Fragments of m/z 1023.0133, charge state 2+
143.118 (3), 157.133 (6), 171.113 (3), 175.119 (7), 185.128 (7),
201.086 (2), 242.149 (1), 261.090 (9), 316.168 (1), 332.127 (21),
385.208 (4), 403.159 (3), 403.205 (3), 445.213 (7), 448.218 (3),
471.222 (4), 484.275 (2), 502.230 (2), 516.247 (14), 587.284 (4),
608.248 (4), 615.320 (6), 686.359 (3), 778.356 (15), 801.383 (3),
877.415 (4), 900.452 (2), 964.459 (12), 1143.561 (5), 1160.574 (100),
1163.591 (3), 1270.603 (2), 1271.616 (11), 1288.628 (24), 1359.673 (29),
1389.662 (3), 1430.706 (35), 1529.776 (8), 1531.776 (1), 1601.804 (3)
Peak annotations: 175.119 (y1+), 448.218 (y4+), 608.248 (y5+), 778.356 (y7+), 877.415 (y8+), 964.459 (y9+), 1160.574 (y11+), 1288.628 (y12+), 1359.673 (y13+), 1430.706 (y14+), 1529.776 (y15+), 185.128 (b2+), 316.168 (b3+), 445.213 (b4+), 516.247 (b5+), 615.320 (b6+), 686.359 (b7+), 1143.561 (y11-NH3+), 1270.603 (y12-H2O+), 1271.616 (y12-NH3+), 157.133 (a2+), 143.118 (internal AV-CO), 171.113 (internal AV), 201.086 (internal EA), 242.149 (internal AVA), 261.090 (internal ME), 332.127 (internal MEA)
Candidates, best first:
* ALMEAVAAQPVSVGIC[Carbamidomethyl]GSER: 0.99
Explained intensity: 90%
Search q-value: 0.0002

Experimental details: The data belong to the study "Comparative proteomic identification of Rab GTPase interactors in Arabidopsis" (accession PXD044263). Sample source (organism): Arabidopsis thaliana. Sample conditions: strain: Col-0; material: roots; treatment: naphthyl acetic acid; dose: 5 µM; time: 3 days after treatment (17 days growth); medium: 0.3x Murashige and Skoog, 1% sucrose, liquid; extract: anti-GFP co-immunoprecipitation of crosslinked microsomes. Digest: trypsin. Data acquired on Q Exactive.